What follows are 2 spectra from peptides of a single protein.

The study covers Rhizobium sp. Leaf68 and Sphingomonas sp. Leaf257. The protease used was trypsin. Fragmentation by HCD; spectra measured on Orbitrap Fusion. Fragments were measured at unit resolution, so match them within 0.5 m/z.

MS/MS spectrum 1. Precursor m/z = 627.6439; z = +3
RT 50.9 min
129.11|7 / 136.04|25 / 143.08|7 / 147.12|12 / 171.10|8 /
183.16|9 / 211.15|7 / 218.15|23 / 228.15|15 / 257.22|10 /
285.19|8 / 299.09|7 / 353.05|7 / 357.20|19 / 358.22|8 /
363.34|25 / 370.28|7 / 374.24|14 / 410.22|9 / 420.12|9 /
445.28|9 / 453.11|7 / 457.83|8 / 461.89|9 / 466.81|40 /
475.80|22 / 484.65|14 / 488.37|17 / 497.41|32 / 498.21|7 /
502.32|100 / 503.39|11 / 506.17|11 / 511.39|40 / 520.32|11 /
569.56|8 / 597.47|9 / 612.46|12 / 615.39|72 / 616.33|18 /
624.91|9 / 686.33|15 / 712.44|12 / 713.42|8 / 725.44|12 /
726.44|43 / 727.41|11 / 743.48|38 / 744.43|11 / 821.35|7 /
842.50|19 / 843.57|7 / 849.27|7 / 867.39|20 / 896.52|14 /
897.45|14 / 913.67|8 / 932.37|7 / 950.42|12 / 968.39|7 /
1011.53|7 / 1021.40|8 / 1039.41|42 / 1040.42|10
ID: EMDRDGYTAVQLGAGVAK, secure
Peak identities: 147.12 y1, 218.15 y2, 374.24 y4, 445.28 y5, 502.32 y6, 615.39 y7, 743.48 y8, 842.50 y9, 913.67 y10, 968.39 b8, 484.65 b8(2+), 1039.41 b9, 520.32 b9(2+), 129.11 y1-H2O, 357.20 y4-NH3, 597.47 y7-H2O, 725.44 y8-H2O, 726.44 y8-NH3, 896.52 y10-NH3, 686.33 b6-H2O, 849.27 b7-H2O, 950.42 b8-H2O, 1021.40 b9-H2O, 511.39 b9-H2O(2+), 624.91 b11-H2O(2+), 867.39 b7 or y17-H2O(2+), 136.04 imm. Y, 503.39 y6 isotope, 616.33 y7 isotope, 727.41 y8-NH3 isotope, 744.43 y8 isotope, 843.57 y9 isotope, 1040.42 b9 isotope

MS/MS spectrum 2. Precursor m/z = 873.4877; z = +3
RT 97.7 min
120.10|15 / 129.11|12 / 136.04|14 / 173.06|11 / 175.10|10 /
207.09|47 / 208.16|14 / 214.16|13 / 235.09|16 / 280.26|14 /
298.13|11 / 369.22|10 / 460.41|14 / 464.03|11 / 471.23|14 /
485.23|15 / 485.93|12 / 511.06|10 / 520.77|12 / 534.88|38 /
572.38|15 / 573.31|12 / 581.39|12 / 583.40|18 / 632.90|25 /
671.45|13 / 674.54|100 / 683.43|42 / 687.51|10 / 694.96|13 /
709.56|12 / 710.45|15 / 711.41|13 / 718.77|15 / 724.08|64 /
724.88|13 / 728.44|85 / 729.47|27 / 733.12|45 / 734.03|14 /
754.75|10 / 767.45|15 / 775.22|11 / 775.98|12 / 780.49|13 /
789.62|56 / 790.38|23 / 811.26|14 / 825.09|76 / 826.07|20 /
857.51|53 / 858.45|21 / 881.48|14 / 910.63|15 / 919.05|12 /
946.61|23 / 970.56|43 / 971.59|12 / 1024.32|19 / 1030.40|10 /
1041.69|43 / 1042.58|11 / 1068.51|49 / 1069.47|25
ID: LFQDDGRHVPVTVLALEGVQVVAR, secure
Peak identities: 175.10 y1, 572.38 y5, 671.45 y6, 728.44 y7, 857.51 y8, 970.56 y9, 485.93 y9(2+), 1041.69 y10, 775.98 y15(2+), 485.23 b8(2+), 1068.51 b9, 534.88 b9(2+), 583.40 b10(2+), 632.90 b11(2+), 683.43 b12(2+), 733.12 b13(2+), 789.62 b14(2+), 825.09 b15(2+), 881.48 b16(2+), 1024.32 b19(2+), 710.45 y7-H2O, 674.54 b12-H2O(2+), 724.08 b13-H2O(2+), 120.10 imm. F, 729.47 y7 isotope, 858.45 y8 isotope, 971.59 y9 isotope, 1042.58 y10 isotope, 1069.47 b9 isotope

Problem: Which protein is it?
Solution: 50S ribosomal protein L3 (rplC, A0ABU5LVA5, Sphingomonas sanguinis).

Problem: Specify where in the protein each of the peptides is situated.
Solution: LFQDDGRHVPVTVLALEGVQVVAR (15-38), EMDRDGYTAVQLGAGVAK (40-57).

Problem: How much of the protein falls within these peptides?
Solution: Coverage: 42 of 244 residues, 17%.